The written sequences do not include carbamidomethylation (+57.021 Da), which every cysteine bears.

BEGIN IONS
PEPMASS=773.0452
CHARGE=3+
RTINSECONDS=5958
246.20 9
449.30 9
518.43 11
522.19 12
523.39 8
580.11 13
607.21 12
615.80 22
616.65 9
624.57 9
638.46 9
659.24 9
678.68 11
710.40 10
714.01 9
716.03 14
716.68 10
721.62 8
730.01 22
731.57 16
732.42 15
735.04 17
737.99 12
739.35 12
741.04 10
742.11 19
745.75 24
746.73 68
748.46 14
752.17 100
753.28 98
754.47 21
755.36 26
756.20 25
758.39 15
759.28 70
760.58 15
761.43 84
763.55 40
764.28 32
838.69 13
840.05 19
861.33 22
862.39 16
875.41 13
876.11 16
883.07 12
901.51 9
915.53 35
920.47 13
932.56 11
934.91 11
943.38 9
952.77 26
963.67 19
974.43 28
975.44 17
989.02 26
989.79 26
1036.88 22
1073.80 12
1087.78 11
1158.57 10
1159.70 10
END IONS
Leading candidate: [Carbamyl]-QNKDLM[Oxidation]ELQALIDSHFEAR, 0.70; alternatively QNK[Carbamyl]DLM[Oxidation]ELQALIDSHFEAR, 0.10
Same sequence; the site is what is uncertain.
Measured neutral mass: 2316.114 Da
Peak annotations for the leading candidate:
| m/z | ion |
|---|---|
| 246.20 | y2 |
| 522.19 | y4 |
| 580.11 | y10^2+ or b9^2+ |
| 615.80 | b10^2+ |
| 659.24 | y5 |
| 838.69 | y14^2+ |
| 861.33 | y7 |
| 862.39 | y7 M+1 |
| 952.77 | y16^2+ |
| 974.43 | y8 |
| 975.44 | y8 M+1 |
| 1073.80 | y18^2+ |
| 1158.57 | y10 |
| 1159.70 | b9 |

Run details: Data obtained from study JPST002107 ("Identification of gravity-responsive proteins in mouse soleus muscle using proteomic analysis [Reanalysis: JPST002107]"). The sample comes from Mus musculus. Cleavage enzyme: trypsin. Which instrument and fragmentation? LTQ Orbitrap Elite and CID. Fragment m/z values are accurate only to about 0.5.